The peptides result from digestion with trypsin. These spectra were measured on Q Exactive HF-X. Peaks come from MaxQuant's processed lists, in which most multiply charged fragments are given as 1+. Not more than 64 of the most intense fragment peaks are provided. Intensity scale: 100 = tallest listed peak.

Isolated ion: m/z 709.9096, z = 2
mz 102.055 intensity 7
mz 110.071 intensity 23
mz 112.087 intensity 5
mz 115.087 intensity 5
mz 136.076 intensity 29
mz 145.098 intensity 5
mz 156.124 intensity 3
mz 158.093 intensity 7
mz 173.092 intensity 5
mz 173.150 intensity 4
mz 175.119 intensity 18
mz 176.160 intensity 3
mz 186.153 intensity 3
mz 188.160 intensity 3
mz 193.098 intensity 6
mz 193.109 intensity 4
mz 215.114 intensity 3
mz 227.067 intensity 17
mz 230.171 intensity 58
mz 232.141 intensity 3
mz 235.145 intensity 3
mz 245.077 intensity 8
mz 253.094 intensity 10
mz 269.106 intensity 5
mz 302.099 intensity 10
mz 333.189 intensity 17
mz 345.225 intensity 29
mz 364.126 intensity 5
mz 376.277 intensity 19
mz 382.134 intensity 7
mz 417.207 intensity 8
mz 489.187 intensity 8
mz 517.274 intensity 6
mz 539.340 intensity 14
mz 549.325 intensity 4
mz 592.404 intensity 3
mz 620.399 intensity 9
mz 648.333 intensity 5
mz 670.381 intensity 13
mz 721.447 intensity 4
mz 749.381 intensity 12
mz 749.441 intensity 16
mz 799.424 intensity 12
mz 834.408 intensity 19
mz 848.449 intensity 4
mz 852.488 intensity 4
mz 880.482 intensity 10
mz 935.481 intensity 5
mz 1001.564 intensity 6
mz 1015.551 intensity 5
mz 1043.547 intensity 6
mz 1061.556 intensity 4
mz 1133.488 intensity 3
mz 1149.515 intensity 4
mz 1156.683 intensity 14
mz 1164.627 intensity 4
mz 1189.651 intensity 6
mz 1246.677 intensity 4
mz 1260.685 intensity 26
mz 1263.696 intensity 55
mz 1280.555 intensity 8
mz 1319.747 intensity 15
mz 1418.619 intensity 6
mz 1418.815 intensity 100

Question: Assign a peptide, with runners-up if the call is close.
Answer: VYK[+229.1629]EMYK[+229.1629]
Confidence: 0.99

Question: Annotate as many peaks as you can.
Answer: 376.277 y1 | 539.340 y2 | 670.381 y3 | 799.424 y4 | 1156.683 y5 | 1319.747 y6 | 620.399 b3 | 749.441 b4 | 880.482 b5 | 1043.547 b6 | 235.145 a2 | 592.404 a3 | 721.447 a4 | 852.488 a5 | 1015.551 a6 | 1418.815 precursor | 102.055 immonium E | 136.076 immonium Y | 230.171 cleaved tag

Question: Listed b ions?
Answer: b3, b4, b5 and b6.

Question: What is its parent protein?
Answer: Annexin A2 (ANXA2, P07355), residues 146 to 152; number of other genes with the same peptide: 1.

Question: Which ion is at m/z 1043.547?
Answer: Identity of m/z 1043.547: b6 - the first 6 residues (VYKEMY), charge 1+.